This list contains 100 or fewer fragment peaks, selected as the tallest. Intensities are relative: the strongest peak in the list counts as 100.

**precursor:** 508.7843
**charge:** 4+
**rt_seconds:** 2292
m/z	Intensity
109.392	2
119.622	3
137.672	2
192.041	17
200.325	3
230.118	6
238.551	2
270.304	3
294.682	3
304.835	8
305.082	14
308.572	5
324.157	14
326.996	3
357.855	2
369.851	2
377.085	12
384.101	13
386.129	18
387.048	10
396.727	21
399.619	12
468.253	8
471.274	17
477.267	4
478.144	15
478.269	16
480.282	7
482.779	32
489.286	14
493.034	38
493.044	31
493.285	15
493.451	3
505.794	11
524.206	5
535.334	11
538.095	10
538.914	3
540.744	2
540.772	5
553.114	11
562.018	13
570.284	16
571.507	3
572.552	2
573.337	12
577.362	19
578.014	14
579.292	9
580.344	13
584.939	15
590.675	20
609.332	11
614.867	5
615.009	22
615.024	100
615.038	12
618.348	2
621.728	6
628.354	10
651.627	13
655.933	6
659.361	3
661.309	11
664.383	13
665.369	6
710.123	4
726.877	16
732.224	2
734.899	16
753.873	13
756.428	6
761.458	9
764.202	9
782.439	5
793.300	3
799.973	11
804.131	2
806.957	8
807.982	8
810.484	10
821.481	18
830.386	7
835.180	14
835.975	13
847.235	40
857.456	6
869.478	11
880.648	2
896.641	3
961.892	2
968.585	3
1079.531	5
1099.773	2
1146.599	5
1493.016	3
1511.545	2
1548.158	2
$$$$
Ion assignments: 615.024 [y15+++]; 493.285 [y8++]; 305.082 [b2]; 807.982 [y13++]; 857.456 [y7]; 756.428 [y6]; 659.361 [y5]
Peptide: [Acetyl]-M[Oxidation]DLLFGRRKTPEELLR, 65%

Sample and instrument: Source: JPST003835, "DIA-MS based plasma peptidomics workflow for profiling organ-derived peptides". The sample was obtained from Mus musculus. The sample: material: liver; extract: endogenous peptide extract. The spectra come from peptides that were not subjected to protease digestion. The instrument was timsTOF HT.